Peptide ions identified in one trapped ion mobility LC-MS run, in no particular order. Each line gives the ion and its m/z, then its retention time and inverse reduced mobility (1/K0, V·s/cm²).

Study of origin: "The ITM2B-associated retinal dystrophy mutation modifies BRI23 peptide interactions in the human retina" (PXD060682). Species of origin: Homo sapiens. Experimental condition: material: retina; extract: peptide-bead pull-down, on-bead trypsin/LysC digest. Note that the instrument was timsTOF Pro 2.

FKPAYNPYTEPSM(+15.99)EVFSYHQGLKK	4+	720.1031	25.9	0.920
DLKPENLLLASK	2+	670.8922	30.7	0.972
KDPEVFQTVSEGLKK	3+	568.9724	23.1	0.860
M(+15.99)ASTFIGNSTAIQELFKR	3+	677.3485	38.7	0.925
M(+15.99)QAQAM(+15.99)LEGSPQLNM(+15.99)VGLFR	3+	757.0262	34.2	0.984